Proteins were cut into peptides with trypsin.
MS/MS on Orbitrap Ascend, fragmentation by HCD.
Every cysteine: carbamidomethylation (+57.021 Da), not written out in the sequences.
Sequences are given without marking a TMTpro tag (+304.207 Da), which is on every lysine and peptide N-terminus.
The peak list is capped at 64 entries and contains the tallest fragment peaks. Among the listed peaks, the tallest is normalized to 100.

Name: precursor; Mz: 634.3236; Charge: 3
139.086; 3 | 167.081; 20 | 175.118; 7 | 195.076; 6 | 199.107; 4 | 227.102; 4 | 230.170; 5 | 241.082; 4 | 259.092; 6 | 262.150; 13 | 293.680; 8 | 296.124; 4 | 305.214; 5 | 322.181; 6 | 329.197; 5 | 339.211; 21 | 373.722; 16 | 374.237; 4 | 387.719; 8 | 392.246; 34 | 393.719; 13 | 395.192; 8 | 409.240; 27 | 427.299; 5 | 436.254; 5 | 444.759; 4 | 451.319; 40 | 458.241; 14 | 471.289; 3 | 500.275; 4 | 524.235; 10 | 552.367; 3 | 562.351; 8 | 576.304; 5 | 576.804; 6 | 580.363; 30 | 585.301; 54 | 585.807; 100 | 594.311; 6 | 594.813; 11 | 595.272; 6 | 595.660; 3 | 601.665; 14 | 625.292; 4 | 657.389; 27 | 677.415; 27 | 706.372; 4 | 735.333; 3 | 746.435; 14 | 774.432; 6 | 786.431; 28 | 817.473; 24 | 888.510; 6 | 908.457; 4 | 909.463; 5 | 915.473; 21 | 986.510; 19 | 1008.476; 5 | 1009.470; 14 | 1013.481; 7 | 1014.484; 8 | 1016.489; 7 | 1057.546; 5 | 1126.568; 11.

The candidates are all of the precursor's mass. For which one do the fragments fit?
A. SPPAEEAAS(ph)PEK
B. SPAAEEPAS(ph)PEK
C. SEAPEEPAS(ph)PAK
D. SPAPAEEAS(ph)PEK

A, namely SPPAEEAAS(ph)PEK.

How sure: 99%
Labelled peaks: 451.319 y1; 580.363 y2; 677.415 y3; 339.211 y3²⁺; 392.246 b1; 657.389 b4; 786.431 b5; 915.473 b6; 986.510 b7; 1057.546 b8; 562.351 y2-H2O; 746.435 y4-H3PO4; 373.722 y4-H3PO4²⁺; 817.473 y5-H3PO4; 409.240 y5-H3PO4²⁺; 888.510 y6-H3PO4; 444.759 y6-H3PO4²⁺; 706.372 y11-H3PO4²⁺; 471.289 b2-H2O; 1126.568 b9-H3PO4; 601.665 parent-H3PO4³⁺; 199.107 int(PE-CO); 227.102 int(PE); 241.082 int(EE-H2O); 259.092 int(EE); 395.192 int(PPAE); 524.235 int(PPAEE); 595.272 int(PPAEEA); 305.214 cleaved tag